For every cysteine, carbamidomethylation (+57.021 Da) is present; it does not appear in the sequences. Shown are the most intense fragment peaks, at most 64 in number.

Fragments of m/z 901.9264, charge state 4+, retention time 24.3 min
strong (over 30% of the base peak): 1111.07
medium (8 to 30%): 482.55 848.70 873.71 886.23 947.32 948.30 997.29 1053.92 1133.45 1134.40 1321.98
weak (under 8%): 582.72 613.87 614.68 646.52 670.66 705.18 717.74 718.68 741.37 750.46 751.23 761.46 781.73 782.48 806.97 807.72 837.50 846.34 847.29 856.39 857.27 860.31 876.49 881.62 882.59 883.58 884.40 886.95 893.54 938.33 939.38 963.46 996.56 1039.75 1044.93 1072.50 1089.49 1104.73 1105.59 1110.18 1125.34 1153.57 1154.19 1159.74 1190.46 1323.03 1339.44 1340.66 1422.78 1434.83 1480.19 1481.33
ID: DVM(+15.99)QNHLLQMLCLVAMEKPASTN(+0.98)SDDVRDEK
Conf.: very likely
Molecular formula: C148H246N42O54S4; Theoretical neutral mass: 3603.6677 Da; Precursor error: +2.4 ppm
Fragment annotation: y5 646.52; y6 761.46; y7 876.49; y8 963.46; y8^2+ 482.55; y13 1434.83; y15^2+ 846.34; y17^2+ 947.32; y18^2+ 997.29; y19^2+ 1053.92; y20^2+ 1133.45; b6 741.37; b19^2+ 1134.40; b23^2+ 1321.98; b25^2+ 1422.78; b26^2+ 1480.19

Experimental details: Taxonomy: Homo sapiens. Sample conditions: strain: HEK293T; material: Flag-immunopurified G6PD from cells; genotype: G6PD site-specific acetyl-lysine K95; extract: in-gel trypsin digest of G6PD band. Enzymatic digestion was performed using trypsin. Instrument: LTQ Orbitrap; fragmentation: CID. Fragment masses are of low resolution, good to about 0.5 m/z.